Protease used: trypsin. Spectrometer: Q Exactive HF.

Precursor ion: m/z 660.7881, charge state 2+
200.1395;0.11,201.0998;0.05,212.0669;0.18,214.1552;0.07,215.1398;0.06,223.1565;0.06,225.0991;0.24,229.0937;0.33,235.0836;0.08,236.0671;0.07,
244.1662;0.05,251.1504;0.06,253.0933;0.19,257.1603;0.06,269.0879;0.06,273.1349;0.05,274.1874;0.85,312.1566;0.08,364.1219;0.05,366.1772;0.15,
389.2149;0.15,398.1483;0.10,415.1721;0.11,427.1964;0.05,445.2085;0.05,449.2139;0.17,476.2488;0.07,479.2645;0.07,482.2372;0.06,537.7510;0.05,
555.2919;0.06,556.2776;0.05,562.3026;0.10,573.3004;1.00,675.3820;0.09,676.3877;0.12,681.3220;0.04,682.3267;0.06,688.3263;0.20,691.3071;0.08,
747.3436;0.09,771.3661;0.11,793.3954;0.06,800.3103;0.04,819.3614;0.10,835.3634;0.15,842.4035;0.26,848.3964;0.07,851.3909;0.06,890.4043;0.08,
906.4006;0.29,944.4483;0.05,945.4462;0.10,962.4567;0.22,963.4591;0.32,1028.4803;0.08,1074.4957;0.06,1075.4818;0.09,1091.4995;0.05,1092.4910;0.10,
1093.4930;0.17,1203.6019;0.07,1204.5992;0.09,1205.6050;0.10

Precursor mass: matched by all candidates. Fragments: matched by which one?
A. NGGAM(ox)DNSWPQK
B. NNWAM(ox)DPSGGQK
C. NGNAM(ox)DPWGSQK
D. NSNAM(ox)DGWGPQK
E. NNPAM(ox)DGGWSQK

The answer is B, NNWAM(ox)DPSGGQK. Compare the matched b and y ions: 2 for A, 8 for B, 0 for C, 0 for D and 2 for E.

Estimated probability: 99%
Labelled peaks: a2 (201.0998); b2-NH3 (212.0669); b2 (229.0937); y2-H2O (257.1603); y4 (389.2149); b3-NH3 (398.1483); b3 (415.1721); int. PSGGQ (427.1964); y5 (476.2488); y6-H2O (555.2919); y6-NH3 (556.2776); y6 (573.3004); y7 (688.3263); y8-CH4SO (771.3661); y8 (835.3634); y9-CH4SO (842.4035); y9 (906.4006); y10-CH4SO (1028.4803)